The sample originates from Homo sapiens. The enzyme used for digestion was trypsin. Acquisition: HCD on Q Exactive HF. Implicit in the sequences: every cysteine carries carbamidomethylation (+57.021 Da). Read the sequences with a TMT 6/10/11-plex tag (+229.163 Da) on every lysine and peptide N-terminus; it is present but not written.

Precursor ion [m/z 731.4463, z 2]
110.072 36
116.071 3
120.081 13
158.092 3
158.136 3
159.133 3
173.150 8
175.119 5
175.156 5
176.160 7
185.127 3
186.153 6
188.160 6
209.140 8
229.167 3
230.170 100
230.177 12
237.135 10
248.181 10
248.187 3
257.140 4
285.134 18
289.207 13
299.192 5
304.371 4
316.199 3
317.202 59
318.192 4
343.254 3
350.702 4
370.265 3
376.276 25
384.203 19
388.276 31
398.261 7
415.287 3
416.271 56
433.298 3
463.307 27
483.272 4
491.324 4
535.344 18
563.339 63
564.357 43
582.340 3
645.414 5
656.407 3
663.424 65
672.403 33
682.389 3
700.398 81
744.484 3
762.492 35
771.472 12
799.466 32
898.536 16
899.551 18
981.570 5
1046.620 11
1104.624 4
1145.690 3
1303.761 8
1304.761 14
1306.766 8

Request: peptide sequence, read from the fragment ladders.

The precursor appears at m/z 731.4463 with charge 2+; its neutral mass is 1460.878 Da.

Start at 19.018 (water plus a proton) and follow the y series from the C-terminus:
y1 376.276: +357.258 = K(+229.16)
y2 463.307: +87.031 = S
y3 564.357: +101.050 = T
y4 663.424: +99.067 = V
y5 762.492: +99.068 = V
y6 899.551: +137.059 = H
y7 1046.620: +147.069 = F
y8 1145.690: +99.070 = V
Spacing between the final y ion and MH+: 316.20 = S with the terminal +229.16

Take a proton (1.007) as the start and read the b series from the N-terminus:
b1 317.202: +316.195 = S with the terminal +229.16
b2 416.271: +99.069 = V
b3 563.339: +147.068 = F
b4 700.398: +137.059 = H
b5 799.466: +99.068 = V
b6 898.536: +99.070 = V
Gap from the last b ion to MH+ - H2O: 545.34 = residues not identified by this step

Sequence matched: SVFHVVTSK (theoretical mass 1460.876 Da).

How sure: 99%
Assigned peaks:
110.072	Imm-H
120.081	Imm-F
209.140	HV-CO internal
230.170	tag ion
237.135	HV internal
257.140	FH-CO internal
285.134	FH internal
289.207	a1
317.202	b1
350.702	b4²⁺
376.276	y1
384.203	VFH internal
388.276	a2
398.261	b2-H2O
416.271	b2
463.307	y2
483.272	VFHV internal
535.344	a3
563.339	b3
564.357	y3
645.414	y4-H2O
663.424	y4
672.403	a4
682.389	b4-H2O
700.398	b4
744.484	y5-H2O
762.492	y5
771.472	a5
799.466	b5
898.536	b6
899.551	y6
981.570	b7-H2O
1046.620	y7
1145.690	y8